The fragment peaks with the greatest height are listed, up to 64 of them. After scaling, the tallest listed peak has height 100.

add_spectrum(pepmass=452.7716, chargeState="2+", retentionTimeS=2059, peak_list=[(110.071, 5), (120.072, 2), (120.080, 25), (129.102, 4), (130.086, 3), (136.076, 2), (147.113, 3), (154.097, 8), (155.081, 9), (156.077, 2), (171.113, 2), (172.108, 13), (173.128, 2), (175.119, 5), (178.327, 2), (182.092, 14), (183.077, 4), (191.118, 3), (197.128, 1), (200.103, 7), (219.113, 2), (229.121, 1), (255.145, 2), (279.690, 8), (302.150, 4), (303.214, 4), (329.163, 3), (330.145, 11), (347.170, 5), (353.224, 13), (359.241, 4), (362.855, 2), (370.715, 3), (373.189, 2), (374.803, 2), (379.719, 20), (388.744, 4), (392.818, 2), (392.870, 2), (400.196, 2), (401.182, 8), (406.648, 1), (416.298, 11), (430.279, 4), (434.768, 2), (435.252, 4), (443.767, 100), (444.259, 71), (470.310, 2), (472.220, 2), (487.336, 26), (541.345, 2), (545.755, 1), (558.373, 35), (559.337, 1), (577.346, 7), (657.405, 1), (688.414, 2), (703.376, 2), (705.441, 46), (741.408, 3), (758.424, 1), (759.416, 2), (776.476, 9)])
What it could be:
1. QAFAALRK (prob. 99%)
Molecular formula: C41H69N13O10
Matched intensity: 84%
Bond coverage: 7 of 7
Specificity: one end was not made by the enzyme
Order not fixed by the main ion series: none
Fragment matches: 120.08 immonium F; 129.10 y1-18; 130.09 y1-17; 147.11 y1; 172.11 a2; 182.09 b2-18; 183.08 b2-17; 191.12 internal AF-28; 200.10 b2; 219.11 internal AF; 279.69 y5^2+; 303.21 y2; 329.16 b3-18; 330.15 b3-17; 347.17 b3; 353.22 y6^2+; 370.72 b7-18^2+; 379.72 b7^2+; 388.74 y7^2+; 400.20 b4-18; 401.18 b4-17; 416.30 y3; 443.77 precursor-18^2+; 444.26 precursor-17^2+; 470.31 y4-17; 472.22 b5-17; 487.34 y4; 541.35 y5-17; 558.37 y5; 688.41 y6-17; 705.44 y6; 741.41 b7-17; 758.42 b7; 776.48 y7

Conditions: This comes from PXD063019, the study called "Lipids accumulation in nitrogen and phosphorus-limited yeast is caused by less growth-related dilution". The study's record names Yarrowia lipolytica and Rhodotorula toruloides. Experimental condition: strain: IFO0880; material: cells; method: label-free data-dependent acquisition, Orbitrap Fusion Lumos. Protease: trypsin. The fragments were produced by HCD.